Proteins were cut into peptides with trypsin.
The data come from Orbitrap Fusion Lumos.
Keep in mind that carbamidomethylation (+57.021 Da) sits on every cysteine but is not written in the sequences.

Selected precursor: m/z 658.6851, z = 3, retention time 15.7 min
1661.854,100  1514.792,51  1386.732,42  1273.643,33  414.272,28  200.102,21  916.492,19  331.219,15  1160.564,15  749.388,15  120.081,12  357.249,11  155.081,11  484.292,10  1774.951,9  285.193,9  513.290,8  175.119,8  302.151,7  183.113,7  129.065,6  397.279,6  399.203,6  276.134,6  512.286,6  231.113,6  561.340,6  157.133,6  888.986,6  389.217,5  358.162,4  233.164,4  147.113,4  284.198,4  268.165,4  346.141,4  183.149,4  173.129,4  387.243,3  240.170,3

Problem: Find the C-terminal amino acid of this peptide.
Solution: R (arginine).

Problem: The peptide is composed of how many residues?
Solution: It has 19 residues.

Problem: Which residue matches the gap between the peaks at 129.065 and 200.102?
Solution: Spacing 71.037 -> alanine (A), residue mass 71.037.

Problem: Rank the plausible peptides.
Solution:
1) AGALFQLLEDSAAAVADRR | firm

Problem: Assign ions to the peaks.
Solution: {"175.12": "y1 +R", "331.22": "y2 +R", "916.49": "y9", "1160.56": "y11 +ED", "1273.64": "y12 +L", "1386.73": "y13 +L", "1514.79": "y14 +Q", "1661.85": "y15 +F", "1774.95": "y16 +L", "129.07": "b2 +AG", "200.10": "b3 +A", "749.39": "y14-NH3++", "276.13": "FQ internal", "358.16": "LED internal", "389.22": "LFQ internal", "120.08": "Imm-F"}

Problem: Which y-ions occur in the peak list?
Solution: y1, y2, y9, y11, y12, y13, y14, y15 and y16.

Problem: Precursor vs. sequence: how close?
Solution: Expected m/z 658.6850; deviation +0.2 ppm.